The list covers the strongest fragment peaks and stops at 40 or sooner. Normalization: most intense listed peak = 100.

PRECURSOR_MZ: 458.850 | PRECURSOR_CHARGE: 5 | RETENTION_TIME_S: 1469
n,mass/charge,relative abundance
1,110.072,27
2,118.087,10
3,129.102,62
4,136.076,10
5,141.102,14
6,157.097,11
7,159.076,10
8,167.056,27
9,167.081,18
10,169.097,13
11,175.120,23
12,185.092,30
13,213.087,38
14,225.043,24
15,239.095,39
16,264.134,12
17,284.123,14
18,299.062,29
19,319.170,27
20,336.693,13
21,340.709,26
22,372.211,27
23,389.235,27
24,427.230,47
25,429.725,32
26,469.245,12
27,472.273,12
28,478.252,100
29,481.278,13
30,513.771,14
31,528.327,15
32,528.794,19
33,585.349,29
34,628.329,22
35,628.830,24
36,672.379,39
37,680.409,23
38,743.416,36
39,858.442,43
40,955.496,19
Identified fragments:
mz,ion
175.120,y1 +R
528.327,y4 +PQK
585.349,y5 +G
672.379,y6 +S
336.693,y6^2
743.416,y7 +A
372.211,y7^2
858.442,y8 +D
429.725,y8^2
955.496,y9 +P
478.252,y9^2
319.170,y9^3
513.771,y10^2 +A
680.409,b7
340.709,b7^2
389.235,b8^2 +P
481.278,b10^2 +PS
469.245,y9-18^2
472.273,b10-18^2
141.102,internal PA-28
157.097,internal PS-28
159.076,internal AS
167.081,internal PS-18
169.097,internal PA
185.092,internal PS
213.087,internal PD
284.123,internal APD
Interpretation: KAKPSPAPPSTTTAPDASGPQKR
Reliability: confident, 99%
Lower-ranked matches: none close
Modifications: none; Elemental formula: C98H164N30O33; From protein: Peroxisomal biogenesis factor 19 (PEX19, P40855); Species: Homo sapiens; Neutral mass: 2289.214 Da

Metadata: The biological material was derived from Homo sapiens. Experimental condition: material: primary macrophages; treatment: uninfected; time: 6 h; extract: phosphopeptide enrichment (iron affinity); method: Q Exactive positive DDA top10 HCD, 110 min gradient. Acquired with HCD fragmentation.